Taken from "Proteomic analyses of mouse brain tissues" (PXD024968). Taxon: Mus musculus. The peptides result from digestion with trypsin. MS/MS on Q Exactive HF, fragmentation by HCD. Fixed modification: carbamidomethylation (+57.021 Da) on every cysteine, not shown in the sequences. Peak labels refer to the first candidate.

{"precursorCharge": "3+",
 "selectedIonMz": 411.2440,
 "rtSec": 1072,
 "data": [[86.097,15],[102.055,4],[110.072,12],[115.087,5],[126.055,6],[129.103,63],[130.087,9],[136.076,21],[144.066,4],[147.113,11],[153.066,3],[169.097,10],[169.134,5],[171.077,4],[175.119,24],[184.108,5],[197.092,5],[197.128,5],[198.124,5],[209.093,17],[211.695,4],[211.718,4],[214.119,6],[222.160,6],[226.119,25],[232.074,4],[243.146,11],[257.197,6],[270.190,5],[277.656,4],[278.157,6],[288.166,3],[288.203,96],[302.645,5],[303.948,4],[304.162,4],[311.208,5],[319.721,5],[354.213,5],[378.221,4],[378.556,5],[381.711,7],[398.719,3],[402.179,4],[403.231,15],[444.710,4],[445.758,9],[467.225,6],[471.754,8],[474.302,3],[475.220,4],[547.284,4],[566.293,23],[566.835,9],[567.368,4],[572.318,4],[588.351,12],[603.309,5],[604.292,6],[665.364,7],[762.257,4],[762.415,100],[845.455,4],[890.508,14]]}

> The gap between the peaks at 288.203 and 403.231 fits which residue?
The gap equals 115.028 and corresponds to aspartate (D), which has a residue mass of 115.027.

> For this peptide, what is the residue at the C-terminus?
Arginine (R).

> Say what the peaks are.
762.415  y_6
288.203  y_2
175.119  y_1
566.293  y_4
136.076  immonium Y
86.097  immonium L/I
403.231  y_3
890.508  y_7
243.146  internal-NK
566.835  y_9 2+
445.758  y_7 2+
381.711  y_6 2+
665.364  y_5
257.197  internal-KK
214.119  b_2
169.134  internal-PV-CO
197.128  internal-PV
197.092  b_2-NH3
378.556  y_9 3+ isotope
567.368  b_5
378.221  y_9 3+
475.220  internal-PVYD

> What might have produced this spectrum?
1) VNKKPVYDLR: near certain, 99%